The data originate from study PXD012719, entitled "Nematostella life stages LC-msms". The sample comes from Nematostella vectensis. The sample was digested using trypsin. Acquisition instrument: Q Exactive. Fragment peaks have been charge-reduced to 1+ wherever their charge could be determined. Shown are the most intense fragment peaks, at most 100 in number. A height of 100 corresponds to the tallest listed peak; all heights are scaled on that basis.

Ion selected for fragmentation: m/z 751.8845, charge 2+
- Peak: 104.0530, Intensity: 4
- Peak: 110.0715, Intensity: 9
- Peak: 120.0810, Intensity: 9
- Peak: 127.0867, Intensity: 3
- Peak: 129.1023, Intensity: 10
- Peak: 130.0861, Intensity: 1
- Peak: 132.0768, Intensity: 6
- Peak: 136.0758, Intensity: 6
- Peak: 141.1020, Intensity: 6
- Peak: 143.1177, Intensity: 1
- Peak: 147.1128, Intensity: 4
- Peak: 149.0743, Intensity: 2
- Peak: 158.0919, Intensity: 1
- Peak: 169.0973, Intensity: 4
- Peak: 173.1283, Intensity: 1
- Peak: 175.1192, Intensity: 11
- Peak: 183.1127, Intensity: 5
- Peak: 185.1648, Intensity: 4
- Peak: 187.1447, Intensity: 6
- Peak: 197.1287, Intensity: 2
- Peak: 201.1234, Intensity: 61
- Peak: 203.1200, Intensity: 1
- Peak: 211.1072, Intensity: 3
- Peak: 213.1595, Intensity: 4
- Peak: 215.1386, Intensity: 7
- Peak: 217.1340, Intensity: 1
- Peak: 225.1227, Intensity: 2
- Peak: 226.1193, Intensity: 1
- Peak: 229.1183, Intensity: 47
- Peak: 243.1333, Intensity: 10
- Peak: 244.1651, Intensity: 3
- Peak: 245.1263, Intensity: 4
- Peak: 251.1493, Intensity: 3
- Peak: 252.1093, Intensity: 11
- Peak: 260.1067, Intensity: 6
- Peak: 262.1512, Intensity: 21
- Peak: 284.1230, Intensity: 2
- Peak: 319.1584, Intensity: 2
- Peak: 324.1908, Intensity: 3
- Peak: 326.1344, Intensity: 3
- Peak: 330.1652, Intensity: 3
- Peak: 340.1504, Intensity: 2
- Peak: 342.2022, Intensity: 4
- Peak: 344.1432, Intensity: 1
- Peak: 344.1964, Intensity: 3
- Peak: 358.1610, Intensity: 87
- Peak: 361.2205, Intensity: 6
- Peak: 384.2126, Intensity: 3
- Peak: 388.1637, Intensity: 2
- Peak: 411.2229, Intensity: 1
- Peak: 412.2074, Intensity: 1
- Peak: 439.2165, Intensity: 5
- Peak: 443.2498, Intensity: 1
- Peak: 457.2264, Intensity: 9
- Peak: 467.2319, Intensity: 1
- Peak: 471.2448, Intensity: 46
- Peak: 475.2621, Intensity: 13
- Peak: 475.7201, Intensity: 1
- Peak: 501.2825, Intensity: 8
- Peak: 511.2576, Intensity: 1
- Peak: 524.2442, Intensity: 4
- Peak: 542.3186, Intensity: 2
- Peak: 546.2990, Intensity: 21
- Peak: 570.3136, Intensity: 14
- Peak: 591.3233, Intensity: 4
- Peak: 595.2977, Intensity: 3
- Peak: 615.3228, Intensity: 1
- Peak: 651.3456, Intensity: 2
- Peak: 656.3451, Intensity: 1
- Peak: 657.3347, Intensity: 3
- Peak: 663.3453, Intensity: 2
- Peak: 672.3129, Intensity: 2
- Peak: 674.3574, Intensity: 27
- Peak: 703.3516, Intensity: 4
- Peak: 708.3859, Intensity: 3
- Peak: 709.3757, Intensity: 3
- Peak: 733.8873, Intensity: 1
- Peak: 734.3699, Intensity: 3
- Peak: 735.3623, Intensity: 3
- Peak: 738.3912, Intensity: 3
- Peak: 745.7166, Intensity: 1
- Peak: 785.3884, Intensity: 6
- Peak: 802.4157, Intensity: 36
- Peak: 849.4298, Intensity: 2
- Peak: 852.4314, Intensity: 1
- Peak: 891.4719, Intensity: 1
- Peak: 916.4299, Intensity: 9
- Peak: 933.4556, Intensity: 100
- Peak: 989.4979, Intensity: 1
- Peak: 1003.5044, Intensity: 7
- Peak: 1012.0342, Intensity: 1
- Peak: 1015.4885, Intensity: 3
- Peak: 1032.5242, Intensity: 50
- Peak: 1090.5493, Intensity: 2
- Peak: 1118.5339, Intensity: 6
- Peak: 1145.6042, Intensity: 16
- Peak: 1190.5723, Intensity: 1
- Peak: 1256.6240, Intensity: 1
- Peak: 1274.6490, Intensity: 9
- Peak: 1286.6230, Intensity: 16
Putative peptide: DIELVMQQANVSR
Probability: 99%
Runners-up: none
Theoretical neutral mass: 1501.7559 Da | Precursor error: -1.0 ppm | Bond coverage: 11 of 12 | From protein: NAC-A/B domain-containing protein (NEMVEDRAFT_v1g240229, A7RRQ8) | Location: 168-180 | Taxon: Nematostella vectensis | Neutral mass: 1501.754 Da | Residues whose order the peaks leave open: D1-I2
Peak labels: Imm-M 104.05, y1-NH3+ 158.09, y1+ 175.12, int(LV-CO) 185.16, a2+ 201.12, b2-H2O+ 211.11, int(LV) 213.16, int(IE-CO) 215.14, int(IE-H2O) 225.12, b2+ 229.12, int(IE) 243.13, y2-NH3+ 245.13, int(MQ) 260.11, y2+ 262.15, int(ELV-H2O) 324.19, a3+ 330.17, b3-H2O+ 340.15, int(ELV) 342.20, y3-NH3+ 344.20, b3+ 358.16, y3+ 361.22, int(MQQ) 388.16, a4+ 443.25, y8++ 467.23, b4+ 471.24, y4+ 475.26, a5+ 542.32, y5+ 546.30, b5+ 570.31, y6-H2O+ 656.35, y6-NH3+ 657.33, y6+ 674.36, y7-NH3+ 785.39, y7+ 802.42, y8-NH3+ 916.43, y8+ 933.46, y9+ 1032.52, y10+ 1145.60, y11+ 1274.65